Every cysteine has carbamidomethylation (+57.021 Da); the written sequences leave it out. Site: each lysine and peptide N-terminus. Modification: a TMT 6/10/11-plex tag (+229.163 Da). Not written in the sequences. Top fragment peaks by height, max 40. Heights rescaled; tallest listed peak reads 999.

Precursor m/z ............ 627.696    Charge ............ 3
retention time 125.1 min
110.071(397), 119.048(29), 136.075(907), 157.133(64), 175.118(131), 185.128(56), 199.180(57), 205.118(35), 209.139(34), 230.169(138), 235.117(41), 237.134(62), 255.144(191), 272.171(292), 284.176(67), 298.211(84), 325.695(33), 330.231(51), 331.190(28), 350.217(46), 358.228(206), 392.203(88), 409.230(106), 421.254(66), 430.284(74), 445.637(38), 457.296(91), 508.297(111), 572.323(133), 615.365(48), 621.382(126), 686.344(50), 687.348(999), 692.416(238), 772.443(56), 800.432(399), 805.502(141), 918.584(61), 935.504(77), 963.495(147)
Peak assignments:
- 175.118: y1 +R
- 272.171: y2 +P
- 409.230: y3 +H
- 205.118: y3²⁺
- 508.297: y4 +V
- 621.382: y5 +I
- 692.416: y6 +A
- 805.502: y7 +I
- 918.584: y8 +L
- 358.228: b1 +Q
- 457.296: b2 +V
- 572.323: b3 +D
- 687.348: b4 +D
- 800.432: b5 +L
- 963.495: b6 +Y
- 255.144: y2-NH3
- 392.203: y3-NH3
- 330.231: a1
- 772.443: a5
- 935.504: a6
- 157.133: internal IA-CO
- 185.128: internal IA
- 209.139: internal VH-CO
- 235.117: internal HP
- 237.134: internal VH
- 298.211: internal LIA
- 350.217: internal IVH
- 421.254: internal AIVH
- 110.071: H immonium
- 136.075: Y immonium
- 230.169: tag ion
Best match: QVDDLYLIAIVHPR
Chance of being right: 0.99
Mods: only the fixed ones
Calculated monoisotopic mass: 1880.0723 Da
Share of listed intensity explained: 93%
Source protein: m7GpppX diphosphatase (DCPS, A0A671Y491)
Location: 206-219
Order not shown by the fragments: none

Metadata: Sample source (organism): Sparus aurata. Cleaved with trypsin. How were the ions fragmented? By HCD.